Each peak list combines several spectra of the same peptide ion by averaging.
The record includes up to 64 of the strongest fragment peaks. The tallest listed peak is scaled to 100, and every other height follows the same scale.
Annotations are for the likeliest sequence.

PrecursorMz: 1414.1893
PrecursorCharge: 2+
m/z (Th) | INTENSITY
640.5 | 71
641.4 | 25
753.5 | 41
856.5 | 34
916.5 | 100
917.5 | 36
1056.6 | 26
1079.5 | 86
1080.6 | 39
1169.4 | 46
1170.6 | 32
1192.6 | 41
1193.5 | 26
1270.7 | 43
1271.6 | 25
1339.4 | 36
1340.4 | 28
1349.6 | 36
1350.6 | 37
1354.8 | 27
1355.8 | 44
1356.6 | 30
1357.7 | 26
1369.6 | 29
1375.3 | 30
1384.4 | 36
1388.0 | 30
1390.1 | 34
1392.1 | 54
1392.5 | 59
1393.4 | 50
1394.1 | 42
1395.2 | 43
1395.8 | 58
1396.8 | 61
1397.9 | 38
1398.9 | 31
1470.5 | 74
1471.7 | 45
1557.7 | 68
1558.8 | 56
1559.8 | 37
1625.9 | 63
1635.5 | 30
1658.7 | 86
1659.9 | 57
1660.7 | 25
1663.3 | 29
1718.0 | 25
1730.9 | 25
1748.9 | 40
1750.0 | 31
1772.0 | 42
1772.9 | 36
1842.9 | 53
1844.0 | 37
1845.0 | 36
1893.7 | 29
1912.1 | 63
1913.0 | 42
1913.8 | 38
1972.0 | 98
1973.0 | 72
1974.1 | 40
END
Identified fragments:
- y5, 640.5
- y6 +I, 753.5
- y7 +Y, 916.5
- y8 +Y, 1079.5
- y9 +L, 1192.6
- y10 +Y, 1355.8
- y11 +D, 1470.5
- y12 +S, 1557.7
- y13 +T, 1658.7
- y14 +L, 1772.0
- y15 +A, 1842.9
- y16 +E, 1972.0
- b8, 856.5
- b10 +EA, 1056.6
- b11 +L, 1169.4
- b12 +T, 1270.7
- b16, 1748.9
- b17 +Y, 1912.1
- b16-H2O, 1730.9
- y5 iso1, 641.4
- y7 iso1, 917.5
- y8 iso1, 1080.6
- b11 iso1, 1170.6
- y9 iso1, 1193.5
- b12 iso1, 1271.6
- y11 iso1, 1471.7
- y12 iso1, 1558.8
- b16 iso1, 1750.0
- y14 iso1, 1772.9
- y15 iso1, 1844.0
- b17 iso1, 1913.0
- y16 iso1, 1973.0
ID: GAWEVISIEALTSDYLYYISNEYK
Confidence in the match: very high
Modifications: none
Formula: C132H191N27O42
Residues whose order the peaks leave open: G1-I8, S20-K24

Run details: In terms of species, the sample is from Rattus norvegicus. Frag. method: CID. The fragment scans are low resolution (about ±0.5 m/z).